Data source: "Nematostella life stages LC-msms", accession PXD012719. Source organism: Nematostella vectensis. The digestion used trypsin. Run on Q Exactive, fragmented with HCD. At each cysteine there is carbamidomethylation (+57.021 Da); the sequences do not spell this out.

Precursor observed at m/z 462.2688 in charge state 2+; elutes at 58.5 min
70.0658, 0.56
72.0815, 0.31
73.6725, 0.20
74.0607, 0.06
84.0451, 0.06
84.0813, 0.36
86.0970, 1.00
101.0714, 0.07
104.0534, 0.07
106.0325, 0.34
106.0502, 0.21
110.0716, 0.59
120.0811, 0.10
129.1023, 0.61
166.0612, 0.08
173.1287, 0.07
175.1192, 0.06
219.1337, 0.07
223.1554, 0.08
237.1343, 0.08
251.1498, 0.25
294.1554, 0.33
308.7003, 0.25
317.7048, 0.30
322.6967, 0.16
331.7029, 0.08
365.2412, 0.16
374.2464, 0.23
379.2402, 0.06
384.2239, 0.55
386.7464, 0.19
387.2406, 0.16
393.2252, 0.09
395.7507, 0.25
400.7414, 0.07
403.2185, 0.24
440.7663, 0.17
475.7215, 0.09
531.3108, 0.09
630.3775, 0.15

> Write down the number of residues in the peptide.
A total of 9 residues.

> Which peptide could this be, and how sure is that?
1) GVHVVLGDK, 0.98

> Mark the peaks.
immonium V = 72.08 | immonium K-NH3 = 84.08 | immonium L/I = 86.10 | immonium H = 110.07 | a2 = 129.10 | internal-VH = 237.13 | b3 = 294.16 | b7-H2O^2 = 322.70 | b7^2 = 331.70 | y7^2 = 384.22 | b4 = 393.23 | y5 = 531.31 | y6 = 630.38

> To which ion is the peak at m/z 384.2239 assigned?
m/z 384.2239 corresponds to y7^2, i.e. the last 7 residues (HVVLGDK), charge 2+.